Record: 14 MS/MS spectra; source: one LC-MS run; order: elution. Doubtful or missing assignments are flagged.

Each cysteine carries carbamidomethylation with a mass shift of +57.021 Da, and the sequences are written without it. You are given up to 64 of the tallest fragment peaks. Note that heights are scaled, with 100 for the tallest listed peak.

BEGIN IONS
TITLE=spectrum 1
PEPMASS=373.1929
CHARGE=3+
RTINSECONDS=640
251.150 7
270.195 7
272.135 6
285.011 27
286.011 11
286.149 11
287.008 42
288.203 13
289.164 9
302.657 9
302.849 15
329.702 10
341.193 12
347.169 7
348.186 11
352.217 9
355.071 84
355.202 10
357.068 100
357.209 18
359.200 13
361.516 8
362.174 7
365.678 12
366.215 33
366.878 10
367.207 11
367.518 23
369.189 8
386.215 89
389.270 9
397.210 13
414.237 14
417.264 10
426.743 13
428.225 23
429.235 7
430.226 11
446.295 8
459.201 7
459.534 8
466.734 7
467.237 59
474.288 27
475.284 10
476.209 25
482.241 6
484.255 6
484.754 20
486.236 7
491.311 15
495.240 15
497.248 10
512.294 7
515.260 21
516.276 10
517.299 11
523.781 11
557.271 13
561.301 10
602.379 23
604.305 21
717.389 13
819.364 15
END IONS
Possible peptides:
  KGLDFESHGK - strong
Elemental formula: C49H76N14O16; Precursor error: +0.4 ppm; Backbone bonds with an ion: 8 of 9; Protein match: DUF4178 domain-containing protein (MXAN_1181, Q1DD33)
Fragment matches:
341.193,y3
428.225,y4
557.271,y5
819.364,y7
466.734,y8 2+
495.240,y9 2+
414.237,b4
561.301,b5
486.236,b9 2+
397.210,b4-NH3
367.518,prec-NH3 3+
Probably mixed in: RLFGKEPNR, 3+, precursor 372.88. Ions: b2 270.195, y2 289.164, y3 386.215, b3 417.264, b4 474.288, y4 515.260, b5 602.379

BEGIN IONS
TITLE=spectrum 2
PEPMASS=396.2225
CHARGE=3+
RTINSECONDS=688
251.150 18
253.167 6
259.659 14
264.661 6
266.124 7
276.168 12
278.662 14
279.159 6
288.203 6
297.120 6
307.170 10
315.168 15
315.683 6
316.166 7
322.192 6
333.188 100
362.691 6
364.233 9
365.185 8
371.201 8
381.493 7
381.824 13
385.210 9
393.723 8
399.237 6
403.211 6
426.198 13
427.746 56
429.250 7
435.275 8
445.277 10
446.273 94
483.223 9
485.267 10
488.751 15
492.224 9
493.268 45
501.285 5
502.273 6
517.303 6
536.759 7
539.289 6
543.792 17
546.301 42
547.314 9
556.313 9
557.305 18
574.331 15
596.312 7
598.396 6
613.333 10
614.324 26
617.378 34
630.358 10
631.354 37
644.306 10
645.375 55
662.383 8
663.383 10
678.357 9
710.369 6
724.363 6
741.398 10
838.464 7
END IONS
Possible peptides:
  AKDLQGQLSAR - very strong
Elemental formula: C49H87N17O17; Precursor error: -0.8 ppm; Backbone bonds with an ion: 5 of 10; Protein match: Adventurous-gliding motility protein Z (aglZ, Q1D823)
Fragment matches:
333.188,y3
446.273,y4
574.331,y5
631.354,y6
315.168,b3
556.313,b5
278.662,b5 2+
613.333,b6
307.170,b6 2+
741.398,b7
371.201,b7 2+
427.746,b8 2+
316.166,y3-NH3
429.250,y4-NH3
557.305,y5-NH3
279.159,y5-NH3 2+
614.324,y6-NH3
485.267,y9-H2O 2+
539.289,b5-NH3
596.312,b6-NH3
724.363,b7-NH3
362.691,b7-NH3 2+

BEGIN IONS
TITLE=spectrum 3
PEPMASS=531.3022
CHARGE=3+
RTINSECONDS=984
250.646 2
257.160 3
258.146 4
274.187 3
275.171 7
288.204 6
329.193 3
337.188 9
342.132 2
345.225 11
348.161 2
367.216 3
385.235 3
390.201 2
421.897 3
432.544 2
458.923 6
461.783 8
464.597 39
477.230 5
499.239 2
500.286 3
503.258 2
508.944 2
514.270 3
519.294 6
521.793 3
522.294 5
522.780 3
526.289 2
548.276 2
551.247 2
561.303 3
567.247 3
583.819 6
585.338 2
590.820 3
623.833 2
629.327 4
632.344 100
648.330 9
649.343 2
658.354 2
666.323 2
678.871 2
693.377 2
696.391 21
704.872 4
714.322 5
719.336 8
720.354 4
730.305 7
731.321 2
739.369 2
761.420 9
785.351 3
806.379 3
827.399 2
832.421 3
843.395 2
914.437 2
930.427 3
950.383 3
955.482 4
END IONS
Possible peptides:
  TVKPEDVLGAPRPGR - strong
Elemental formula: C69H118N22O21; Precursor error: +0.4 ppm; Backbone bonds with an ion: 6 of 14; Protein match: Ribonuclease Z (rnz, Q1DEJ2)
Fragment matches:
329.193,y3
461.783,y9 2+
519.294,y10 2+
583.819,y11 2+
421.897,y12 3+
696.391,y13 2+
464.597,y13 3+
693.377,y7-NH3
342.132,internal-PED

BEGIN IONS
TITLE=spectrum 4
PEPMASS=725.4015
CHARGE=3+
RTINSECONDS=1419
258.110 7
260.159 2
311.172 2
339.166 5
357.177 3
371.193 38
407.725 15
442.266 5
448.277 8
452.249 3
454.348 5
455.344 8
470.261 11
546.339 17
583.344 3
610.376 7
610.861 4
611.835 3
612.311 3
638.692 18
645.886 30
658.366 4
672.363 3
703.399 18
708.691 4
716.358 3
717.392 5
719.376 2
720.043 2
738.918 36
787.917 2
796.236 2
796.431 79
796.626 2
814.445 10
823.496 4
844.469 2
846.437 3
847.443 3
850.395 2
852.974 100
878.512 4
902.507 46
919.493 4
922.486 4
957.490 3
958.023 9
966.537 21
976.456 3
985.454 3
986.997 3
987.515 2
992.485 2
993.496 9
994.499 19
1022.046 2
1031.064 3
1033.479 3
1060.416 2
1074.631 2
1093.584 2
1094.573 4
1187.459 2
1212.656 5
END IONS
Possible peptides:
  LEQVLDADAQPVPGRPLTVR - very strong
Elemental formula: C95H160N28O30; Precursor error: -1.3 ppm; Backbone bonds with an ion: 10 of 19; Protein match: Sigma-54 dependent transcriptional regulator, Fis family (MXAN_5048, Q1D2C0)
Fragment matches:
448.277,y8 2+
546.339,y10 2+
645.886,y12 2+
703.399,y13 2+
738.918,y14 2+
796.431,y15 2+
852.974,y16 2+
902.507,y17 2+
966.537,y18 2+
1031.064,y19 2+
371.193,b3
470.261,b4
583.344,b5
787.917,y15-NH3 2+
958.023,y18-NH3 2+
1022.046,y19-H2O 2+
452.249,b4-H2O
442.266,a4
258.110,internal-EQ
339.166,internal-EQV-H2O
357.177,internal-EQV

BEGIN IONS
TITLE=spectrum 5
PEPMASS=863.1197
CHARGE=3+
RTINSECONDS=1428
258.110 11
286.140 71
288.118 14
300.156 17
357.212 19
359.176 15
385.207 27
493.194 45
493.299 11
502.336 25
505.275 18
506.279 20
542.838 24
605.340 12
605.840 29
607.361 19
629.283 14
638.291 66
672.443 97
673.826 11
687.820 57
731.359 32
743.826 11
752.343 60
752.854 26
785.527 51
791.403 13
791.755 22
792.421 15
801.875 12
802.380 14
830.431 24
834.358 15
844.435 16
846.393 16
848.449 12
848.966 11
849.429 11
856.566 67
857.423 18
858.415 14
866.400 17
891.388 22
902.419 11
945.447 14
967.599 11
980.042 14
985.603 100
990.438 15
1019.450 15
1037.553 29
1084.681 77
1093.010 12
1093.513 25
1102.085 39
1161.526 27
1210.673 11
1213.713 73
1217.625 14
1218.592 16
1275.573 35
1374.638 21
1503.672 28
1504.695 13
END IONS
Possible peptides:
  VDAVEDKTSSENVEVEALGINLKK - very strong
Elemental formula: C110H187N29O42; Precursor error: -0.6 ppm; Backbone bonds with an ion: 16 of 23
Fragment matches:
502.336,y4
672.443,y6
785.527,y7
856.566,y8
985.603,y9
493.299,y9 2+
1084.681,y10
542.838,y10 2+
1213.713,y11
607.361,y11 2+
980.042,y18 2+
1037.553,y19 2+
1102.085,y20 2+
791.755,y22 3+
286.140,b3
385.207,b4
629.283,b6
858.415,b8
945.447,b9
1161.526,b11
1275.573,b12
638.291,b12 2+
1374.638,b13
687.820,b13 2+
1503.672,b14
752.343,b14 2+
801.875,b15 2+
866.400,b16 2+
967.599,y9-H2O
743.826,b14-NH3 2+
357.212,a4
300.156,internal-AVE
802.380,b15 2+ isotope

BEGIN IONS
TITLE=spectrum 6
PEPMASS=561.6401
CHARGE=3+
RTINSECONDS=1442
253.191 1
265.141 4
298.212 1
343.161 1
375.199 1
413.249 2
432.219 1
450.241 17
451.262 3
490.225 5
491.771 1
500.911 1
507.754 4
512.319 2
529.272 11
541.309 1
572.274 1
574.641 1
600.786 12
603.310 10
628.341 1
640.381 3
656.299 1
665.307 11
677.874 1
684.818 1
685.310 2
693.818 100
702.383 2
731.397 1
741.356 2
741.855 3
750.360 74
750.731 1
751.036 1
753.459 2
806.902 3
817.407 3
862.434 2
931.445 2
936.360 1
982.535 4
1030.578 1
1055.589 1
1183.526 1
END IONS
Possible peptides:
  EKLQLSDLQVPGAER - strong
Elemental formula: C72H123N21O25; Precursor error: -0.8 ppm; Backbone bonds with an ion: 4 of 14; Protein match: tRNA pseudouridine synthase D (truD, Q1D5D5)
Fragment matches:
375.199,y3
432.219,y4
529.272,y5
265.141,y5 2+
628.341,y6
1055.589,b9

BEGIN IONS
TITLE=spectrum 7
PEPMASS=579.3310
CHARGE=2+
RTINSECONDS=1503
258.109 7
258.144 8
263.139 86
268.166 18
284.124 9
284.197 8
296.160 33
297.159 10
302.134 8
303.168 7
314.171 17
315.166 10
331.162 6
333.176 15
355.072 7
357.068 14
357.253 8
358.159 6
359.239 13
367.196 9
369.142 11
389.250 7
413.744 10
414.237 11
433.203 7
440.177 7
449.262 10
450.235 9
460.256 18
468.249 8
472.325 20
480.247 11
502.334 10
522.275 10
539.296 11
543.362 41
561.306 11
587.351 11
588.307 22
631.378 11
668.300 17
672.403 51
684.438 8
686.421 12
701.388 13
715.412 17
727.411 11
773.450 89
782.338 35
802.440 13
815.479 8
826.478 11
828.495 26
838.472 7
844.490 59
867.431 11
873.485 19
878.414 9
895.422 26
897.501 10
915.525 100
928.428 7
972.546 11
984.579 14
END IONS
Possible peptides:
  ELAATEALLAR - very strong
Elemental formula: C50H88N14O17; Precursor error: +2.0 ppm; Backbone bonds with an ion: 7 of 10; Protein match: Uncharacterized protein (MXAN_3025, Q1D7Y9)
Fragment matches:
359.239,y3
472.325,y4
543.362,y5
672.403,y6
773.450,y7
844.490,y8
915.525,y9
314.171,b3
826.478,y8-H2O
413.744,y8-H2O 2+
414.237,y8-NH3 2+
449.262,y9-H2O 2+
296.160,b3-H2O
367.196,b4-H2O
468.249,b5-H2O
284.124,internal-ATE-H2O
302.134,internal-ATE

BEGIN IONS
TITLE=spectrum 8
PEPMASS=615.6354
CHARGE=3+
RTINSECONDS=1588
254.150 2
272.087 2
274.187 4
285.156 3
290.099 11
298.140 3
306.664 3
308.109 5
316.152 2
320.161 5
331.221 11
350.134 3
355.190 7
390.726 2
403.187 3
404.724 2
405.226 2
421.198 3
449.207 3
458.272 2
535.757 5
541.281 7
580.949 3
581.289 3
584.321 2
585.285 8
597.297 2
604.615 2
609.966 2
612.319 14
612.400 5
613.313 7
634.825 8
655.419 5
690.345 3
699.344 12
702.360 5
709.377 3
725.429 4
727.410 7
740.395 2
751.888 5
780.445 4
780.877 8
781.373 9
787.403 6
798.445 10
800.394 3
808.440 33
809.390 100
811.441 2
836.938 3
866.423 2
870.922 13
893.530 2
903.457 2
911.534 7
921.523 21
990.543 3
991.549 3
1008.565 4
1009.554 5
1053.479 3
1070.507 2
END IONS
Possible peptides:
  NIGYEVVGGSEFFDRR - very strong
Elemental formula: C82H121N23O26; Precursor error: -0.5 ppm; Backbone bonds with an ion: 7 of 15; Protein match: DNA 3'-5' helicase (MXAN_1992, Q1DAU6)
Fragment matches:
331.221,y2
1070.507,y9
535.757,y9 2+
585.285,y10 2+
634.825,y11 2+
699.344,y12 2+
780.877,y13 2+
809.390,y14 2+
285.156,b3
1053.479,y9-NH3
690.345,y12-H2O 2+
609.966,prec-NH3 3+
350.134,internal-GYE
449.207,internal-GYEV
781.373,y13 2+ isotope

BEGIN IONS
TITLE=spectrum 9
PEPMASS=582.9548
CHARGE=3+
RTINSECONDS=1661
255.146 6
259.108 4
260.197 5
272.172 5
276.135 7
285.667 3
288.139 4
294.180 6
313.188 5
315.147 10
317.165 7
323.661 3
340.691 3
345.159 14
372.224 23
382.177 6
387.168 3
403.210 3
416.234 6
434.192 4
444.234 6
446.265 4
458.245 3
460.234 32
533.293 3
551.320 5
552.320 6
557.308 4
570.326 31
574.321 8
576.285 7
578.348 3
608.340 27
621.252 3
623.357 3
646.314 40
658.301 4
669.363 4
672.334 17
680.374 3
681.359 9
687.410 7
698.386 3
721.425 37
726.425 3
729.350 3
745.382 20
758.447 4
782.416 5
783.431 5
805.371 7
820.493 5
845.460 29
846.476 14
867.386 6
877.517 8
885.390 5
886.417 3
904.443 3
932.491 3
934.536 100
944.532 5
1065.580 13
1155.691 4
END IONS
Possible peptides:
  TIAQDEASSVVWGMPR - strong
Elemental formula: C75H119N21O25S; Precursor error: +1.1 ppm; Backbone bonds with an ion: 7 of 15
Fragment matches:
272.172,y2
403.210,y3
460.234,y4
646.314,y5
323.661,y5 2+
745.382,y6
658.301,b6
729.350,b7
255.146,y2-NH3
315.147,y5-NH3 2+
885.390,b9-H2O
313.188,internal-IAQ
Probably mixed in: AITEFNEVFQPTPGAK, 3+, precursor 583.63. Ions: y4 372.224, y6 570.326, y7 698.386, b7 805.371, b8 904.443

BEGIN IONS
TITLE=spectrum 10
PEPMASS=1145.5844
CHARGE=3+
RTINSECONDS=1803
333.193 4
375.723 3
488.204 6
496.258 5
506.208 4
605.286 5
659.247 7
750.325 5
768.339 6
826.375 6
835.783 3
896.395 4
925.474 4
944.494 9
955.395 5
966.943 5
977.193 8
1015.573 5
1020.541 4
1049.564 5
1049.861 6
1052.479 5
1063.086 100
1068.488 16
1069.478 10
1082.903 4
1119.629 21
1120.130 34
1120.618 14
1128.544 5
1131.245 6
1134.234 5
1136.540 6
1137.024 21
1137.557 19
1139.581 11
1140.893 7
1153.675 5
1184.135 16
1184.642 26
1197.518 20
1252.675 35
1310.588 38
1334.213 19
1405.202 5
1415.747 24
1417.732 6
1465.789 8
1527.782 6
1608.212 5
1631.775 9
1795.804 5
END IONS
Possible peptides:
  STTSEVYYHEIPGGQYSNLRPQVAELGLLGR - weak
Fragment matches:
1063.086,y20 2+
1119.629,y21 2+
1184.135,y22 2+
1252.675,y23 2+
1334.213,y24 2+
1415.747,y25 2+
1082.903,y29 3+
506.208,b5
605.286,b6
768.339,b7
1068.488,b9
1197.518,b10
1310.588,b11
488.204,b5-H2O
750.325,b7-H2O
1631.775,b15-H2O
1795.804,b16-NH3
1139.581,prec-H2O 3+
1120.130,y21 2+ isotope
1184.642,y22 2+ isotope

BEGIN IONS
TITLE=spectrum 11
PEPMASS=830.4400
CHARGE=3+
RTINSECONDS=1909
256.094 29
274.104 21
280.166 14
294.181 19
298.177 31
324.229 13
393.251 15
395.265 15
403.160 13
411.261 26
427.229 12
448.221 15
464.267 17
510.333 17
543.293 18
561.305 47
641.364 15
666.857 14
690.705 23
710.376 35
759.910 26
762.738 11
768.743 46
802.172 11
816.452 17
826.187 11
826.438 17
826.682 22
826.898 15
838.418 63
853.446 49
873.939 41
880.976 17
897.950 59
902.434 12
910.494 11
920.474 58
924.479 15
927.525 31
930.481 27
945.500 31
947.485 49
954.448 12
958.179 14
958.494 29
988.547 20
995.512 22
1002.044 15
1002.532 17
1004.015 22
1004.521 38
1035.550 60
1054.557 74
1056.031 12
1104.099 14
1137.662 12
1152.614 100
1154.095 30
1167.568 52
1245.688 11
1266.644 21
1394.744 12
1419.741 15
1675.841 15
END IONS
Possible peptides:
  GQPVTLVGDEVKVGDAAPDFTVFK - strong
Elemental formula: C113H177N27O36; Precursor error: +5.3 ppm; Backbone bonds with an ion: 15 of 23; Protein match: Thiol peroxidase (tpx, Q1CYA4)
Fragment matches:
294.181,y2
393.251,y3
641.364,y5
853.446,y7
427.229,y7 2+
924.479,y8
995.512,y9
1167.568,y11
1266.644,y12
1394.744,y13
897.950,y17 2+
947.485,y18 2+
1004.015,y19 2+
1054.557,y20 2+
1104.099,y21 2+
1152.614,y22 2+
768.743,y22 3+
280.166,internal-PVT-H2O
298.177,internal-PVT
411.261,internal-PVTL
510.333,internal-PVTLV
1004.521,y19 2+ isotope
Probably mixed in: DGFKLPDETEGKIEELVSSGSIDSIRPTATK, 4+, precursor 830.68. Ions: b4 448.221, b5 561.305, y9 988.547, y12 1245.688, y14 1419.741

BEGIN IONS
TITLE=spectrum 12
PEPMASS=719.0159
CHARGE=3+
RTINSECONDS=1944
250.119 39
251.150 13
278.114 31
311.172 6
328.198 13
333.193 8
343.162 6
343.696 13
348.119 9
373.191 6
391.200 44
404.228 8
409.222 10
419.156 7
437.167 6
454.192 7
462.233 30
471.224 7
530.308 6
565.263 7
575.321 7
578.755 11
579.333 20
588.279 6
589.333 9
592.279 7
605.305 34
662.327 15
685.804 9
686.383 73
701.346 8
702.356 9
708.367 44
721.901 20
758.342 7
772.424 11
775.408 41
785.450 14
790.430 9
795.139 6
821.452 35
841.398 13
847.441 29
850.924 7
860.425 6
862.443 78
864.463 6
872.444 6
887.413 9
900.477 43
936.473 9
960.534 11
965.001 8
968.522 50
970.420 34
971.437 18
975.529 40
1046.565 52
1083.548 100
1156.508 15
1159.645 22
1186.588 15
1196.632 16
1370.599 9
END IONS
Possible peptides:
  LGAEHDAFEWVDVPTALER - strong
Elemental formula: C97H143N25O31; Precursor error: -5.7 ppm; Backbone bonds with an ion: 6 of 18; Protein match: Octanoyltransferase (lipB, Q9X6X4)
Fragment matches:
589.333,y5
686.383,y6
343.696,y6 2+
785.450,y7
900.477,y8
970.420,b9
1156.508,b10
578.755,b10 2+
1370.599,b12
685.804,b12 2+
Probably mixed in: YDSAPATDGSGTALGWTVAWK, 3+, precursor 718.68. Ions: y2 333.193, y3 404.228, b4 437.167, y7 847.441, y8 960.534

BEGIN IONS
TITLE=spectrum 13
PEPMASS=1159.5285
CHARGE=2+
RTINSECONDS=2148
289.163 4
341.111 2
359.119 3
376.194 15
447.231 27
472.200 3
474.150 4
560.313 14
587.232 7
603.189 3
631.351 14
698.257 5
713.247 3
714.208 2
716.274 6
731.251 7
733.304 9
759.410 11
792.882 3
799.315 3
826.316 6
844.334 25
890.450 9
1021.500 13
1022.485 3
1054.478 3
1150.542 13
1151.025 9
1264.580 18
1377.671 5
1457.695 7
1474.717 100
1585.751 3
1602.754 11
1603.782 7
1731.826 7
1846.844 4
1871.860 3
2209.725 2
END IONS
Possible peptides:
  IGGDEDEQPLNEMMQAIASNR - very strong
Elemental formula: C93H152N28O37S2; Precursor error: +4.7 ppm; Backbone bonds with an ion: 15 of 20; Protein match: C4-type zinc finger domain protein, DksA/TraR family (MXAN_5718, Q1D0G7)
Fragment matches:
289.163,y2
376.194,y3
447.231,y4
560.313,y5
631.351,y6
759.410,y7
890.450,y8
1021.500,y9
1150.542,y10
1264.580,y11
1377.671,y12
1474.717,y13
1602.754,y14
1731.826,y15
1846.844,y16
472.200,b5
587.232,b6
716.274,b7
844.334,b8
1054.478,b10
1457.695,y13-NH3
1585.751,y14-NH3
792.882,y14-H2O 2+
698.257,b7-H2O
826.316,b8-H2O
1151.025,prec-NH3 2+
359.119,internal-GGDE

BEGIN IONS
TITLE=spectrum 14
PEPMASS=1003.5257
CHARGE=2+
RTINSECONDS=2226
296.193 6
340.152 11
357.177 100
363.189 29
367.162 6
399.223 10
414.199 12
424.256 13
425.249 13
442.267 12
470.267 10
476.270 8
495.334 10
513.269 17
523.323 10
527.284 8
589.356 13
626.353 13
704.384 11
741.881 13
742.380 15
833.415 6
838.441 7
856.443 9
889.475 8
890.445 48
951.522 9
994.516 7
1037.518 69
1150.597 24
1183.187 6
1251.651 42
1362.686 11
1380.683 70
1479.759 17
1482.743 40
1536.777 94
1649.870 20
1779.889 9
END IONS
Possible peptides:
  INEIGVETLFGEDLISEK - strong
Elemental formula: C89H144N20O32; Precursor error: +5.6 ppm; Backbone bonds with an ion: 13 of 17; Protein match: Uncharacterized protein (MXAN_5749, Q1D0D7)
Fragment matches:
363.189,y3
476.270,y4
589.356,y5
704.384,y6
833.415,y7
890.445,y8
1037.518,y9
1150.597,y10
1251.651,y11
1380.683,y12
1479.759,y13
1536.777,y14
1649.870,y15
357.177,b3
470.267,b4
527.284,b5
626.353,b6
856.443,b8
1362.686,y12-H2O
340.152,b3-NH3
838.441,b8-H2O
951.522,b9-H2O
442.267,a4
994.516,prec-H2O 2+
399.223,internal-EIGV
414.199,internal-NEIG

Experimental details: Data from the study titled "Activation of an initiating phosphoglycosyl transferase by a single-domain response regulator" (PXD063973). The sample is from Myxococcus xanthus DK 1622. Conditions of this sample: strain: DK1622 background; material: cells. Digestion of the proteins employed trypsin. Instrument: Orbitrap Exploris 480 (fragmentation by HCD).